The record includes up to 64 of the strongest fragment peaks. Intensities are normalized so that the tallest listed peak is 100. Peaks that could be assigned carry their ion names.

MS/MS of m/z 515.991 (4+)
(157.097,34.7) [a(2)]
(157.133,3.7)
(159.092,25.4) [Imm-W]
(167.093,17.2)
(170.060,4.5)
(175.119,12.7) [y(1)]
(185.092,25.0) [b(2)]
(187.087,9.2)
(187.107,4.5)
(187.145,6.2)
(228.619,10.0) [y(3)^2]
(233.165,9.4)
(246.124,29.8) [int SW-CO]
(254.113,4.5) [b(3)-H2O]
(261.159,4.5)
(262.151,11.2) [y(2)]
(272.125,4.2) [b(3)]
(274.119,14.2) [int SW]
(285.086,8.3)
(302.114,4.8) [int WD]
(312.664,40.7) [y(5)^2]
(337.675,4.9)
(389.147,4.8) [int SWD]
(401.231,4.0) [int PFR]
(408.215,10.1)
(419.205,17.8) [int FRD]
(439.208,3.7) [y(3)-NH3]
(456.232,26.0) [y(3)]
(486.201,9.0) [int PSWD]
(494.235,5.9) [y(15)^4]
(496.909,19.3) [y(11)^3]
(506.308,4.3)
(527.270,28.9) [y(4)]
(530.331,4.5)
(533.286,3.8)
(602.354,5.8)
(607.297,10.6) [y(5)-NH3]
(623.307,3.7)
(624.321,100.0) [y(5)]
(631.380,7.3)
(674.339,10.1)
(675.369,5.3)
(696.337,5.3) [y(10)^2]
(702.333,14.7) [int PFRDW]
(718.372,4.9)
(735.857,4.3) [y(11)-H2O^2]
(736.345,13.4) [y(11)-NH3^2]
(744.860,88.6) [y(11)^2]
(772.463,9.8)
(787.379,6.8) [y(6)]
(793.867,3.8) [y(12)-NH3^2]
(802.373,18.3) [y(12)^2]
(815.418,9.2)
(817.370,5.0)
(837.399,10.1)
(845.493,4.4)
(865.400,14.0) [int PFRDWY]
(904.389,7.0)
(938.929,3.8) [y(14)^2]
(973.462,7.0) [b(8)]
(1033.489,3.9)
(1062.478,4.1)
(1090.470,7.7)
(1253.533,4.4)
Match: SPSWDPFRDWYPAH[Carbamidomethyl]SR
Certainty: very likely, 90%
PTMs: carbamidomethylation on H14
Calculated monoisotopic mass: 2059.9289 Da
Backbone bonds with an ion: 13 of 15
Measured neutral mass: 2059.935 Da
Order not fixed by the main ion series: F7-R8, D9-W10

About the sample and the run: The biological source of the sample is Sus scrofa domesticus. Decellularized porcine heart extracellular matrix (HEM) hydrogel, used as a scaffold for engineered human cardiac tissues, was profiled by bottom-up proteomics. The design tests reproducibility across production batches from one donor (A#1–A#3) and across different donor hearts (A, B, C). Protease used: trypsin. MS/MS on Q Exactive HF, fragmentation by HCD.